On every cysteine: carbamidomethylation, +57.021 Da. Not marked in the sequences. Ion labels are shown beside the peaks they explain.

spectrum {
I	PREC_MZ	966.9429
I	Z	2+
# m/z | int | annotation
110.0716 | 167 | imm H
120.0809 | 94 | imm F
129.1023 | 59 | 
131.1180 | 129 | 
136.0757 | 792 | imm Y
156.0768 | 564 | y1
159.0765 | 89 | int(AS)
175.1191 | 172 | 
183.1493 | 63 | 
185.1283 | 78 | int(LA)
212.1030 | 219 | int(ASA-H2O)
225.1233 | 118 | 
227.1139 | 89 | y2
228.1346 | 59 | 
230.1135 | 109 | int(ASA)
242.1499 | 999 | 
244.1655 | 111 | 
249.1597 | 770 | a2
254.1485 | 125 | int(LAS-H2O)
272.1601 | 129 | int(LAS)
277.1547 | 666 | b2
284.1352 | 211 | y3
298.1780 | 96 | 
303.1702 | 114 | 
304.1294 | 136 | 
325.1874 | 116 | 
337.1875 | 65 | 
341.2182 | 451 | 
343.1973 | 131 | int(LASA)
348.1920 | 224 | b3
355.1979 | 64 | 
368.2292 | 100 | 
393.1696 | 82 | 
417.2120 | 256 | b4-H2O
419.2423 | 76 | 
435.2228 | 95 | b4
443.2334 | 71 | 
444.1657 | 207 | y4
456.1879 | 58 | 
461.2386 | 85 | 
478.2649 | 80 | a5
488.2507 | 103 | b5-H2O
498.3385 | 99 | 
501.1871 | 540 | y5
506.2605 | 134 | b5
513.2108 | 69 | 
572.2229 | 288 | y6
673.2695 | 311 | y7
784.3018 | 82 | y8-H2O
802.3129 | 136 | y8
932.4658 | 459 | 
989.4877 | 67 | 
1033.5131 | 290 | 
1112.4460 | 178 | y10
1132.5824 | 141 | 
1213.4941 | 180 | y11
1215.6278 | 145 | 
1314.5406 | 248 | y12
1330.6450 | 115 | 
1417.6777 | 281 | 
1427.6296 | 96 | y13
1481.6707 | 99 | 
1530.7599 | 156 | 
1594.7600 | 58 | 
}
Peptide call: YLASALTTFYETAGCGAH
Match probability: 99%
Mods: only the fixed ones | Molecular formula: C86H125N21O28S | Theoretical neutral mass: 1931.8724 Da | Mass error: -0.6 ppm | Matched intensity: 59% | Backbone bonds with an ion: 15 of 17 | Measured neutral mass: 1931.871 Da | Peptide ends: one end was not made by the enzyme | Stretches of unproven order: Y1-L2, F9-Y10

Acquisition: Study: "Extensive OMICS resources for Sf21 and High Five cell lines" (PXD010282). Organisms in this study: Spodoptera frugiperda and Trichoplusia ni. Experimental condition: strain: Sf21; material: cells; extract: tryptic peptides, high pH reversed-phase prefractionated; method: MaxQuant Andromeda peak list, HCD FTMS. The digest was prepared with trypsin. The peak lists were processed by MaxQuant, which moves fragments of known charge to their 1+ m/z.